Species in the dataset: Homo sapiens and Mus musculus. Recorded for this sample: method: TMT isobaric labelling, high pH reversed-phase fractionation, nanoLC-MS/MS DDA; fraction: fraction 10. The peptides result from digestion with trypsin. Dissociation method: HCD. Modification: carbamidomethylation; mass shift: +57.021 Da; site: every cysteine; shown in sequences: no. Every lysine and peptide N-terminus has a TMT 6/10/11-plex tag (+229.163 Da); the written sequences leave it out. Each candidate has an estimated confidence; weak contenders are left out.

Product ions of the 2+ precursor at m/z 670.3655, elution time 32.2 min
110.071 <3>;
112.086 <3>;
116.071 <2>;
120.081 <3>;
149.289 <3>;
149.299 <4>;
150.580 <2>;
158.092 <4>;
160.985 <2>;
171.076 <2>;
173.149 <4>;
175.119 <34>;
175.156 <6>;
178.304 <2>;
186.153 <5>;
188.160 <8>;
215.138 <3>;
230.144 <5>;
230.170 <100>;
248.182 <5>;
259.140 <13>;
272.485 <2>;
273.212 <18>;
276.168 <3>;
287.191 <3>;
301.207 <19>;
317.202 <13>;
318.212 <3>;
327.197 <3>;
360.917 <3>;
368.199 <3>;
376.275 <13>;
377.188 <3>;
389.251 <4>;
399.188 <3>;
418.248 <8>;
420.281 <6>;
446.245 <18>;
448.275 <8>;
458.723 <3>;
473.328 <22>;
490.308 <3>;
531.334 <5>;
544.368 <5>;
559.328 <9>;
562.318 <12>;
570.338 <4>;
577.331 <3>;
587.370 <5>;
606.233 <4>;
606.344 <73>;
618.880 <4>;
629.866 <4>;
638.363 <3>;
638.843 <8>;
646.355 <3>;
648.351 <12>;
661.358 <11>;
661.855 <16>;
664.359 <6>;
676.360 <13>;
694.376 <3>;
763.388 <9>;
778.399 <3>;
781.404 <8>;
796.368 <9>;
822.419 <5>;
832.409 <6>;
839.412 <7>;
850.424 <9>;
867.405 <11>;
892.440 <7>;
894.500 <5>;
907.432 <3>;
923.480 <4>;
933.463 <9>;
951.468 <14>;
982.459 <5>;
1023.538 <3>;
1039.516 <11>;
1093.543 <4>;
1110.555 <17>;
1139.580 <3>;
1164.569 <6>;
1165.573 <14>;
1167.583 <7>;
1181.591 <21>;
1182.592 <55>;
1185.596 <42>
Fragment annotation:
175.119	y1+ +R
276.168	y2+ +T
389.251	y3+ +L
577.331	y5+ +ST
664.359	y6+ +S
778.399	y7+ +N
892.440	y8+ +N
1039.516	y9+ +F
301.207	b1+ +A
448.275	b2+ +F
562.318	b3+ +N
676.360	b4+ +N
763.388	b5+ +S
850.424	b6+ +S
951.468	b7+ +T
158.092	y1-NH3+
259.140	y2-NH3+
559.328	y5-H2O+
646.355	y6-H2O+
832.409	b6-H2O+
933.463	b7-H2O+
273.212	a1+
420.281	a2+
923.480	a7+
661.358	parent-H2O++
661.855	parent-NH3++
112.086	immonium R-NH3
120.081	immonium F
230.170	tag ion
Peptide call: AFNNSSTLTR, 90%
Modifications: only the fixed ones
Error: +5.2 ppm
Bond coverage: 9 of 9
Protein match: Zinc finger protein 11 (Zfp11, P10751)
Protein's organism: Mus musculus
Measured neutral mass: 1338.716 Da
Residues the ladder does not order: none